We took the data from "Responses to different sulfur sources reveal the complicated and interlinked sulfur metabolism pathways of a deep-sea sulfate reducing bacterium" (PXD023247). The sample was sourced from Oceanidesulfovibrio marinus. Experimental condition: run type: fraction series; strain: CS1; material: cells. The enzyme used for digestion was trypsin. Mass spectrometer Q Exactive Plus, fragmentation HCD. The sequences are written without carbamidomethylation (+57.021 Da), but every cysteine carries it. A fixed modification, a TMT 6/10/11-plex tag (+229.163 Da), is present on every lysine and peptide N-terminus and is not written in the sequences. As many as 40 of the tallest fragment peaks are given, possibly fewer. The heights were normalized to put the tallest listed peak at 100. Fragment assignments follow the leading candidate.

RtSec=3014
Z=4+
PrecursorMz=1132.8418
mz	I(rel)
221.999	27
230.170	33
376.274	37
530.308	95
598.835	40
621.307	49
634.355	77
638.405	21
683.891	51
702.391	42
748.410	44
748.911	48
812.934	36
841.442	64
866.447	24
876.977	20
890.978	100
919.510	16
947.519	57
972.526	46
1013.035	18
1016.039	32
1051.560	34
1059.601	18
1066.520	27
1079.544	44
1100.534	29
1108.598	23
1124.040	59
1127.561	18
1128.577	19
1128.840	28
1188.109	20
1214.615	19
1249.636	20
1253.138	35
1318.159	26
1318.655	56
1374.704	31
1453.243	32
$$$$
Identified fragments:
702.391,y7
1100.534,y11
972.526,y16++
1016.039,y17++
1051.560,y18++
1188.109,y20++
1318.159,y22++
1374.704,y23++
1059.601,b5
530.308,b5++
598.835,b6++
634.355,b7++
683.891,b8++
748.410,b9++
812.934,b10++
841.442,b11++
890.978,b12++
947.519,b13++
1013.035,b14++
1249.636,b18++
1128.577,prec-NH3++++
230.170,cleaved tag
748.911,b9++ M+1
1318.655,y22++ M+1
Putative peptide: KEEVDHAVEEGVIMECLASPLEFKPGEDGNLGSVR
Posterior probability: 0.90
Other possibilities: -
PTMs: only the fixed ones | Molecular formula: C188[13C]12H322N47[15N]3O64S2 | Mass error: +3.2 ppm | Cleavages seen: 16 of 34 | From protein: NADPH-dependent glutamate synthase (gltA, A0ABX6NG49) | Precursor neutral mass: 4527.338 Da | Residues whose order the peaks leave open: K1-D5, C16-L17, P20-K24, P25-D28, G29-R35